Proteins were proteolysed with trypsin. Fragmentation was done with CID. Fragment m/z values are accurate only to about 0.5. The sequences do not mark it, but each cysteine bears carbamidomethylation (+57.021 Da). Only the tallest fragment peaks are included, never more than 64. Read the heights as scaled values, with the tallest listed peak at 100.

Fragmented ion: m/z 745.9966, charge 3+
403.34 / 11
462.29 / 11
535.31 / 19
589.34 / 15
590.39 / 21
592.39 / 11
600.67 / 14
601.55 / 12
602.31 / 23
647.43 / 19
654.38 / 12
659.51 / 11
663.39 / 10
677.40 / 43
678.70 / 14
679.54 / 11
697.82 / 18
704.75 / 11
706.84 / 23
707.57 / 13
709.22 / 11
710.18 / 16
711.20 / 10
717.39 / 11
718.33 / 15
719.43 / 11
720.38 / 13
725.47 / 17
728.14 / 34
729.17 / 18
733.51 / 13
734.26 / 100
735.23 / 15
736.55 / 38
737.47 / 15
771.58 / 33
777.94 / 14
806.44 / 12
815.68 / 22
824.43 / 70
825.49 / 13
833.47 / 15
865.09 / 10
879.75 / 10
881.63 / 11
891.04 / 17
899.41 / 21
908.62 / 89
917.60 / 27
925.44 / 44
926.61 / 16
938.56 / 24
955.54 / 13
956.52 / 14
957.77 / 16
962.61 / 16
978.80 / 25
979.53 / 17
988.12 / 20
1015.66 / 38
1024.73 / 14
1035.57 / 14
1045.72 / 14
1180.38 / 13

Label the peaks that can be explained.
* 462.29 = y4+
* 590.39 = y5+
* 677.40 = y6+
* 925.44 = y8+
* 917.60 = y16++
* 1024.73 = y18++
* 403.34 = b4+
* 589.34 = b6+
* 718.33 = b7+
* 833.47 = b8+
* 706.84 = b13++
* 938.56 = b17++
* 988.12 = b18++
* 1045.72 = b19++
* 806.44 = y7-H2O+
* 1015.66 = y18-H2O++
* 771.58 = b14-H2O++
* 824.43 = y7+ or y14++
* 926.61 = y8+ isotope

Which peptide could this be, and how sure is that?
{"STDVGEEDYDSLTFSQTVDK": "firm"}

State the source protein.
glutamate dehydrogenase [NAD(P)(+)] (CGI_10017227, K1QRQ2), residues 36 to 55.

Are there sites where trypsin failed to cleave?
The peptide contains none.

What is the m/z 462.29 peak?
The identity of the m/z 462.29 peak is y4+: the last 4 residues (TVDK), charge 1+.

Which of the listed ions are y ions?
y4, y5, y6, y8, y16 and y18.